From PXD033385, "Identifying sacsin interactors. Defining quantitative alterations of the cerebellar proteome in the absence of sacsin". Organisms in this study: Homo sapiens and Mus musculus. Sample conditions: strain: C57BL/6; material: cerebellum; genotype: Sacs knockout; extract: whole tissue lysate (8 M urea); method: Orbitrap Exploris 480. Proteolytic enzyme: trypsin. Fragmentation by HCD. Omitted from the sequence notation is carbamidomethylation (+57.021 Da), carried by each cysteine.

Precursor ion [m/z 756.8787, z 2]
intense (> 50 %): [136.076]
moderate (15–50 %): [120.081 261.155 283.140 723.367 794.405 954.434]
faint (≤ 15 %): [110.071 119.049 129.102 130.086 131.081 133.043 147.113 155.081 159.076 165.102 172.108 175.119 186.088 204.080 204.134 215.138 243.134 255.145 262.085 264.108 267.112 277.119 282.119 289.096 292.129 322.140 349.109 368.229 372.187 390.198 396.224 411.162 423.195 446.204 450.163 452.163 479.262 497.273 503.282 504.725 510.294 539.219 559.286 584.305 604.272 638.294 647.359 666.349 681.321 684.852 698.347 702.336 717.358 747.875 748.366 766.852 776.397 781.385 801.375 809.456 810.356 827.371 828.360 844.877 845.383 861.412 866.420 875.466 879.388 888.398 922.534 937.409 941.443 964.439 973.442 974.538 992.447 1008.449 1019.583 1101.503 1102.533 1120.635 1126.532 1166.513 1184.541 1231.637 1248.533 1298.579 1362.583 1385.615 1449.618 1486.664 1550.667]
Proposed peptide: SGHEQVVEMLLDR (prob. 90%)
Monoisotopic mass: 1511.7402 Da
Precursor mass error: +1.7 ppm
Matched intensity: 10%
Cleavages seen: 8 of 12
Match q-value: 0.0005
Precursor neutral mass: 1511.743 Da
Peak labels:
ion	m/z
H immonium	110.071
y1	175.119
b3-H2O	264.108
b3	282.119
b4	411.162
y8-NH3++	479.262
b5	539.219
b6	638.294
y5	647.359
y11++	684.852
precursor-H2O++	747.875
precursor-NH3++	748.366
y6	776.397
y7	875.466
y8	974.538
y10	1231.637
Apparently also in the isolation window: SAYPGQITSNM[+15.9949]FCAGYLEGGK/3 at m/z 756.34, with y1 147.113, b2 159.076, y2 204.134, y3 261.155, b3 322.140, y4 390.198, y5 503.282, b6 604.272, y6 666.349, b7 717.358, y7 723.367, y8 794.405, y9 954.434, y10 1101.503, b11 1166.513, y11 1248.533, y12 1362.583, y13 1449.618, y14 1550.667